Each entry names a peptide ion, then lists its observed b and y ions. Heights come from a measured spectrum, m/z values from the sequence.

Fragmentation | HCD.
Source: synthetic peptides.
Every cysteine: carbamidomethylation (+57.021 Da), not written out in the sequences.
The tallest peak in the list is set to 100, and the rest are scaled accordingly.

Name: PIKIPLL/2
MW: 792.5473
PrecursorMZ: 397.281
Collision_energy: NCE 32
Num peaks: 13
132.102 37 y1
211.144 81 b2
245.186 20 y2
275.192 100 b5++
331.734 11 b6++
339.239 47 b3
342.239 89 y3
452.323 75 b4
455.323 7 y4
549.376 22 b5
583.418 10 y5
662.460 12 b6
696.502 8 y6

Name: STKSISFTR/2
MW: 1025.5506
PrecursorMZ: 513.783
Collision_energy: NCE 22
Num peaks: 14
175.119 5 y1
189.087 13 b2
276.167 3 y2
317.182 14 b3
404.214 15 b4
419.743 96 y7++
423.235 6 y3
470.267 15 y8++
510.267 42 y4
517.298 12 b5
604.330 2 b6
623.351 28 y5
710.383 100 y6
838.478 23 y7

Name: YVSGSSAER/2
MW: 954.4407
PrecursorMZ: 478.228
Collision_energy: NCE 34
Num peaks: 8
175.119 9 y1
263.139 9 b2
375.199 2 y3
462.231 3 y4
549.263 4 y5
606.284 12 y6
693.316 100 y7
792.385 10 y8

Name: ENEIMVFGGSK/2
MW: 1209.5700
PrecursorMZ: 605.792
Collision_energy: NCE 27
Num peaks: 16
147.113 1 y1
234.145 2 y2
244.093 12 b2
291.166 3 y3
348.188 16 y4
363.186 1 y7++
373.135 19 b3
419.728 1 y8++
486.219 3 b4
495.256 40 y5
594.325 43 y6
617.260 2 b5
725.365 100 y7
838.449 35 y8
967.492 22 y9
1081.535 1 y10

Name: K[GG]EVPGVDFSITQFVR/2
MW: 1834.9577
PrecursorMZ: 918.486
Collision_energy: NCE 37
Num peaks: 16
175.119 9 y1
372.188 16 b2
421.256 2 y3
471.256 36 b3
549.314 2 y4
650.362 7 y5
683.362 3 y12++
763.446 4 y6
850.478 10 y7
997.547 34 y8
1112.573 18 y9
1211.642 5 y10
1268.663 13 y11
1365.716 100 y12
1464.785 11 y13
1593.827 3 y14

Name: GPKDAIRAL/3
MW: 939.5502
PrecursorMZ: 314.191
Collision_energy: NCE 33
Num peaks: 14
132.102 8 y1
155.081 11 b2
199.605 2 b4++
203.139 4 y2
283.176 7 b3
359.240 100 y3
369.716 11 b7++
398.203 15 b4
469.241 21 b5
472.324 29 y4
543.361 13 y5
582.325 3 b6
658.388 13 y6
786.483 3 y7